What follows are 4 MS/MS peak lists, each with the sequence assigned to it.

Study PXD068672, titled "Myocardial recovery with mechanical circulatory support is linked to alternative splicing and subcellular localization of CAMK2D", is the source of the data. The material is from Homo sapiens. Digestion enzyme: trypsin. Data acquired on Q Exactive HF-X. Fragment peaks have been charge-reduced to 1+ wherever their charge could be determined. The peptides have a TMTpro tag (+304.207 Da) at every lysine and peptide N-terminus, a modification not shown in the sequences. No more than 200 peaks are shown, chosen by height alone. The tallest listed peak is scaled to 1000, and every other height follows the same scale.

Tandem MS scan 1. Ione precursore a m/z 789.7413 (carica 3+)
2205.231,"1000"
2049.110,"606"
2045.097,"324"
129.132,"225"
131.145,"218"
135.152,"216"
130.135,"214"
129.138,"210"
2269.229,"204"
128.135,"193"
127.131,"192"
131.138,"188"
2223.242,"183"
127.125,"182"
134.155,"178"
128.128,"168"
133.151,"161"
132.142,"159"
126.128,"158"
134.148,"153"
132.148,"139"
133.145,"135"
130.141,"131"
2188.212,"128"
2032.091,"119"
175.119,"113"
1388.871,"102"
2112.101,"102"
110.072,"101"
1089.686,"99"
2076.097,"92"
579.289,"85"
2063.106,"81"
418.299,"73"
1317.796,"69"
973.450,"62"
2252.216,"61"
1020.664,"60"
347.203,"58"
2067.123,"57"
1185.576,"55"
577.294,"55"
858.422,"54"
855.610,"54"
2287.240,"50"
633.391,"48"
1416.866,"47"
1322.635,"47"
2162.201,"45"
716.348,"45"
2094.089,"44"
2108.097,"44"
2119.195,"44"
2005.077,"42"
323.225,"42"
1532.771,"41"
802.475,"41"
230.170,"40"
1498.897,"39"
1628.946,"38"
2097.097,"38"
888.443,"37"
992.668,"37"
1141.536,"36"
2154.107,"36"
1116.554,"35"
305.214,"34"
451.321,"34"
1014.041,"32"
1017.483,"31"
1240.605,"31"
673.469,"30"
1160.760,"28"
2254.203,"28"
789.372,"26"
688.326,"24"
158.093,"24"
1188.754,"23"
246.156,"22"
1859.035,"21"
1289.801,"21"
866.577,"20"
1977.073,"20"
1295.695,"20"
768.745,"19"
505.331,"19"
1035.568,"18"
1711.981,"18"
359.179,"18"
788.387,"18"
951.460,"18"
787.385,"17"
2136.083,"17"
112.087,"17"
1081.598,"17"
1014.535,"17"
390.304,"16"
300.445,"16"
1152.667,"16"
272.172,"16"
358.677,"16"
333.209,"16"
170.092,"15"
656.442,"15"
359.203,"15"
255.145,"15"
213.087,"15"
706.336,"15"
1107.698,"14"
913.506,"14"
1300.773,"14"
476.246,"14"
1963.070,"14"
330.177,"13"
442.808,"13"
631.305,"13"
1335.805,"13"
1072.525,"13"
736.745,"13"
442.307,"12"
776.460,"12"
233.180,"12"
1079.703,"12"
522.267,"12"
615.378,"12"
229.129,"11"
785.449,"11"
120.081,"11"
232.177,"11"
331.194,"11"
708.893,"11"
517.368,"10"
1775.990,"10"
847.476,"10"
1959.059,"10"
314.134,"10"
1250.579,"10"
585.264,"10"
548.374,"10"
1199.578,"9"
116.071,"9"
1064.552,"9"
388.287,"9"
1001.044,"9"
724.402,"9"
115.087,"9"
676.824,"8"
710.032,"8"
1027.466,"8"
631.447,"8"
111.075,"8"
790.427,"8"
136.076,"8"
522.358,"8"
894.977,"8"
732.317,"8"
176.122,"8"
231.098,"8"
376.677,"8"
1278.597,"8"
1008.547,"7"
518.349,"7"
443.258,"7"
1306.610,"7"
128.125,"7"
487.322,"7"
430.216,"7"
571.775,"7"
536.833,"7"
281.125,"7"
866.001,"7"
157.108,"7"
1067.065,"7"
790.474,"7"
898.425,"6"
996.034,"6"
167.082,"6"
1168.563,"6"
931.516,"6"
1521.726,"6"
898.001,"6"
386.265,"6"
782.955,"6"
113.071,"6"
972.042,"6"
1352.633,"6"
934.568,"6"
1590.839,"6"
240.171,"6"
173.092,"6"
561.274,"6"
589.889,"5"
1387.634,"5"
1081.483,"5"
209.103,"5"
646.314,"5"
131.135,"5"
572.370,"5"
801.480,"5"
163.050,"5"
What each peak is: y1+ 175.119; y2+ 246.156; y3+ 347.203; y4+ 476.246; y5+ 577.294; y6+ 706.336; y9+ 1081.483; b1+ 418.299; b2+ 517.368; b3+ 673.469; b5++ 442.307; b6+ 1020.664; y1-H2O+ 157.108; y1-NH3+ 158.093; y2-NH3+ 229.129; y3-NH3+ 330.177; y6-H2O+ 688.326; y7-CH4SO+ 789.372; y8-CH4SO+ 888.443; y9-CH4SO+ 1017.483; y10-CH4SO+ 1116.554; b3-NH3+ 656.442; b5-NH3+ 866.577; b7-H3PO4+ 1089.686; b8-H3PO4+ 1188.754; b9-H3PO4+ 1317.796; b10-H3PO4+ 1416.866; a1+ 390.304; a6+ 992.668; immonium H 110.072; immonium R-NH3 112.087; cleaved tag 305.214; reporter ion 126.128; reporter ion 127.125; reporter ion 127.131; reporter ion 128.125; reporter ion 128.128; reporter ion 128.135; reporter ion 129.132; reporter ion 129.138; reporter ion 130.135; reporter ion 130.141; reporter ion 131.135; reporter ion 131.138; reporter ion 131.145; reporter ion 132.142; reporter ion 132.148; reporter ion 133.145; reporter ion 133.151; reporter ion 134.148; reporter ion 134.155; reporter ion 135.152; immonium H 13C 111.075; y1+ 13C 176.122; b5++ 13C 442.808
Proposed peptides: {"LVRPLHS(ph)VEVM(ox)ETETAR": 0.99}
Theoretical neutral mass: 2366.1990 Da; Intensity explained: 45%; Protein: Titin (TTN, Q8WZ42); Residues whose order the peaks leave open: P4-L5, S7-V8, E9-M11

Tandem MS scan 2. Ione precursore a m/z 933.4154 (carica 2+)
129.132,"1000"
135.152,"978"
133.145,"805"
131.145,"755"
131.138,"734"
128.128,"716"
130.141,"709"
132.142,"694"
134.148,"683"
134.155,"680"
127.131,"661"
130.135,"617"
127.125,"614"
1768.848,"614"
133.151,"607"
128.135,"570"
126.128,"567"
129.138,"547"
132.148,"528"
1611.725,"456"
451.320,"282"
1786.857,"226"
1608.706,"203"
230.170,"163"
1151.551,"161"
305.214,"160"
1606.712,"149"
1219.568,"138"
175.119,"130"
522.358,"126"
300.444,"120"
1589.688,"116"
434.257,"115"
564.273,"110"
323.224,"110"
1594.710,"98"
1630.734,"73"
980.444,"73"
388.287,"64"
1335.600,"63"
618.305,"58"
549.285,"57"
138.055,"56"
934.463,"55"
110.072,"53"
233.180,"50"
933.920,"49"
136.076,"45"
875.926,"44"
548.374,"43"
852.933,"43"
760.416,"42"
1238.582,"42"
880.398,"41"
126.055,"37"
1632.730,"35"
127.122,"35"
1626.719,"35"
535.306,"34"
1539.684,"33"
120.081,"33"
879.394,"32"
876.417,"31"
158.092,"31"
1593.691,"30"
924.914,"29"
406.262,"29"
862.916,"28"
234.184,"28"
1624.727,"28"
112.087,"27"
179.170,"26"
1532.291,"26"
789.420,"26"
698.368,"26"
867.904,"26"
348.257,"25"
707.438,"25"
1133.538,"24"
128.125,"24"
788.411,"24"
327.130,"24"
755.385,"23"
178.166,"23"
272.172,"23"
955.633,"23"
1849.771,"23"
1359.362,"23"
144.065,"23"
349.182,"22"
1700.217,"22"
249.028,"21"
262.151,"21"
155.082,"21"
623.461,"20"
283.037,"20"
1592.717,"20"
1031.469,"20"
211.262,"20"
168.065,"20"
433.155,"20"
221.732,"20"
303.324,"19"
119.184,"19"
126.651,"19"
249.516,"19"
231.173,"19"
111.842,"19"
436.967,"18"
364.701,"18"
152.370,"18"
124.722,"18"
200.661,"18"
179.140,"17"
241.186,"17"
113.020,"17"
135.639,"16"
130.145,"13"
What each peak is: y1+ 175.119; y2+ 262.151; y3+ 349.182; y5+ 564.273; y7+ 879.394; y8+ 980.444; b1+ 434.257; b2+ 549.285; y1-NH3+ 158.092; y11-H3PO4+ 1219.568; b3-H3PO4+ 618.305; b5-H3PO4+ 788.411; a1+ 406.262; immonium R-NH3 112.087; cleaved tag 305.214; reporter ion 126.128; reporter ion 127.122; reporter ion 127.125; reporter ion 127.131; reporter ion 128.125; reporter ion 128.128; reporter ion 128.135; reporter ion 129.132; reporter ion 129.138; reporter ion 130.135; reporter ion 130.141; reporter ion 130.145; reporter ion 131.138; reporter ion 131.145; reporter ion 132.142; reporter ion 132.148; reporter ion 133.145; reporter ion 133.151; reporter ion 134.148; reporter ion 134.155; reporter ion 135.152
Proposed peptides: {"EDS(ph)GITWETNSSR": 0.99}
Theoretical neutral mass: 1864.8165 Da; Intensity explained: 74%; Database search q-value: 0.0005; Protein: Cardiomyopathy-associated protein 5 (CMYA5, Q8N3K9); Residues whose order the peaks leave open: S3-I5, W7-E8, T9-N10

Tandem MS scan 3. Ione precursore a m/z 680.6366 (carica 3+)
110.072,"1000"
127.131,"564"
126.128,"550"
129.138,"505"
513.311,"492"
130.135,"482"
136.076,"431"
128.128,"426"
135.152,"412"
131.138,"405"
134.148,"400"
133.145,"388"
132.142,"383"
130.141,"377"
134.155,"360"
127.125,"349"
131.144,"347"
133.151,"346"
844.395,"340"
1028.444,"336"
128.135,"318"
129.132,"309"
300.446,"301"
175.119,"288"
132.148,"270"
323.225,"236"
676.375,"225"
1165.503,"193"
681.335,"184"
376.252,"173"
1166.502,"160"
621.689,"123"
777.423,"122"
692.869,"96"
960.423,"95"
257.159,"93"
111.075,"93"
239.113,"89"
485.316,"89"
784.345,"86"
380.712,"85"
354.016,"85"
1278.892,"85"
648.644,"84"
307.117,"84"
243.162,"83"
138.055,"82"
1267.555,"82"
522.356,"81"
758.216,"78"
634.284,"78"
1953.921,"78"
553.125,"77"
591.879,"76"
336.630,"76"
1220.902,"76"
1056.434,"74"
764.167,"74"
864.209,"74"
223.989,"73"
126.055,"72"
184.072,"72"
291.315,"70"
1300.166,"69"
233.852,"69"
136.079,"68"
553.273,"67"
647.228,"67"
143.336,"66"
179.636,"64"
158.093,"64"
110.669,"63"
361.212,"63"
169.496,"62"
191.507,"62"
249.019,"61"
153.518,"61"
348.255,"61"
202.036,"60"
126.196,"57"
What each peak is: y1+ 175.119; y4+ 553.273; y6+ 844.395; b1+ 376.252; b2+ 513.311; b2++ 257.159; b3+ 676.375; b4+ 777.423; y1-NH3+ 158.093; y8-H3PO4+ 1028.444; y9-H3PO4+ 1165.503; a1+ 348.255; a2+ 485.316; internal-TH 239.113; immonium H 110.072; immonium Y 136.076; reporter ion 126.128; reporter ion 127.125; reporter ion 127.131; reporter ion 128.128; reporter ion 128.135; reporter ion 129.132; reporter ion 129.138; reporter ion 130.135; reporter ion 130.141; reporter ion 131.138; reporter ion 131.144; reporter ion 132.142; reporter ion 132.148; reporter ion 133.145; reporter ion 133.151; reporter ion 134.148; reporter ion 134.155; reporter ion 135.152; immonium H 13C 111.075; y9-H3PO4+ 13C 1166.502
Proposed peptides: {"AHYTHS(ph)DYQYSQR": 0.99}
Theoretical neutral mass: 2038.8859 Da; Intensity explained: 75%; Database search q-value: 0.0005; Protein: Plakophilin-2 (PKP2, Q99959); Residues whose order the peaks leave open: H5-D7, Y8-Q9, Y10-Q12

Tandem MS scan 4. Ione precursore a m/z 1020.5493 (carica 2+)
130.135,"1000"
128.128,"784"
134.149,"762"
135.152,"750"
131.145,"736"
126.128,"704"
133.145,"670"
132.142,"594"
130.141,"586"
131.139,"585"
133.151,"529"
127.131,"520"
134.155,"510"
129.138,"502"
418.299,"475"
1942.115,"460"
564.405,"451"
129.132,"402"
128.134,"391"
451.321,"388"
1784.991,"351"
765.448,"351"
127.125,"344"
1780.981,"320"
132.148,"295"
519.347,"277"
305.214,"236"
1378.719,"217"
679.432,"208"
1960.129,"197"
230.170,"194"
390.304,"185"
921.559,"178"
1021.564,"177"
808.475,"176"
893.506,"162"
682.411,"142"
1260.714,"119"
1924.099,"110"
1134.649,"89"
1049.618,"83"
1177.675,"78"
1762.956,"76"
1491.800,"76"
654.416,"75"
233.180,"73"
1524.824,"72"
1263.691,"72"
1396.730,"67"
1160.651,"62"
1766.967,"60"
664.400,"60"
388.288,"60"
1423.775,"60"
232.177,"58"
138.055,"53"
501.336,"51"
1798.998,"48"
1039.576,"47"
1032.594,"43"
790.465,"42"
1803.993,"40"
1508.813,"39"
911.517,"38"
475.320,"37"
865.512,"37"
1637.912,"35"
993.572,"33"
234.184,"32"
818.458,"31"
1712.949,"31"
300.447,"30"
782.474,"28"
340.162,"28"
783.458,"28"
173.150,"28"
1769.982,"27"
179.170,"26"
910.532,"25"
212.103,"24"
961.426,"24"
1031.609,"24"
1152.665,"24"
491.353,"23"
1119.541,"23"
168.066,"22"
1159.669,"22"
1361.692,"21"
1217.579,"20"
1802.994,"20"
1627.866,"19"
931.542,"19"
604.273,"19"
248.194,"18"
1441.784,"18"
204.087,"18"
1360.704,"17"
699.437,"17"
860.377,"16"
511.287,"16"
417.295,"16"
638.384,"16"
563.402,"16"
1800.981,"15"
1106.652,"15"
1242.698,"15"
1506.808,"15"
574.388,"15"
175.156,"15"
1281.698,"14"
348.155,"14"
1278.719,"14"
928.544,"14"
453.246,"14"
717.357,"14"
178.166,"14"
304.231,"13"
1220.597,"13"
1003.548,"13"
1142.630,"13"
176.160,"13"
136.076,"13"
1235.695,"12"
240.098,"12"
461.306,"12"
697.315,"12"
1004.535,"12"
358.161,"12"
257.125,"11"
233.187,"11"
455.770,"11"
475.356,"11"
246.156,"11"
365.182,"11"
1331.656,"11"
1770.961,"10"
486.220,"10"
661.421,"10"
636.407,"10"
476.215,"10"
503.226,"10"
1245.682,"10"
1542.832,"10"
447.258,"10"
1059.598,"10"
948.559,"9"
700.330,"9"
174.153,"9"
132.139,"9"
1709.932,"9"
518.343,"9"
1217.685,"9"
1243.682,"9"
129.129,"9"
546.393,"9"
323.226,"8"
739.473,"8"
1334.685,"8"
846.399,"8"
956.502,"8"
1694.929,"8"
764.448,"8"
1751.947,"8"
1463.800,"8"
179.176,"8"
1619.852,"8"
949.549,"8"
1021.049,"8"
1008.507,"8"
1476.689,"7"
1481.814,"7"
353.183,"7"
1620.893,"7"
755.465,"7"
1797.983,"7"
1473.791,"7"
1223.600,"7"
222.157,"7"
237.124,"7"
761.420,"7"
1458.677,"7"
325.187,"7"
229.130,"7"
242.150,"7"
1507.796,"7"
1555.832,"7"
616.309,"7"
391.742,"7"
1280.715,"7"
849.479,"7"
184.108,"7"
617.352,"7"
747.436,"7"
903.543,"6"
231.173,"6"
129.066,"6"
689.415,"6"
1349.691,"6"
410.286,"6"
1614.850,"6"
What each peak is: y1+ 451.321; y2+ 564.405; y3+ 679.432; y4+ 808.475; y5+ 921.559; y6+ 1049.618; y7+ 1177.675; b1+ 418.299; b2+ 519.347; b3+ 682.411; b6+ 1119.541; b9+ 1476.689; y2-H2O+ 546.393; y3-H2O+ 661.421; y4-H2O+ 790.465; y5-H2O+ 903.543; y6-H2O+ 1031.609; y6-NH3+ 1032.594; y7-H2O+ 1159.669; y7-NH3+ 1160.651; y8-H3PO4+ 1260.714; y9-H3PO4+ 1423.775; y10-H3PO4+ 1524.824; b2-H2O+ 501.336; b3-H2O+ 664.400; b4-H3PO4+ 765.448; b5-H3PO4+ 893.506; b7-H3PO4+ 1134.649; b8-H3PO4+ 1263.691; b9-H3PO4+ 1378.719; b9-H2O+ 1458.677; b10-H3PO4+ 1491.800; a1+ 390.304; a2+ 491.353; a3+ 654.416; internal-QQ-CO 229.130; internal-QL 242.150; internal-QQ 257.125; internal-LED 358.161; internal-QLED 486.220; immonium Y 136.076; cleaved tag 305.214; reporter ion 126.128; reporter ion 127.125; reporter ion 127.131; reporter ion 128.128; reporter ion 128.134; reporter ion 129.129; reporter ion 129.132; reporter ion 129.138; reporter ion 130.135; reporter ion 130.141; reporter ion 131.139; reporter ion 131.145; reporter ion 132.139; reporter ion 132.142; reporter ion 132.148; reporter ion 133.145; reporter ion 133.151; reporter ion 134.149; reporter ion 134.155; reporter ion 135.152
Proposed peptides: {"LTYT(ph)QQLEDLK": 0.99}
Theoretical neutral mass: 2039.0837 Da; Intensity explained: 79%; Protein: Myosin-7 (MYH7, P12883); Residues whose order the peaks leave open: none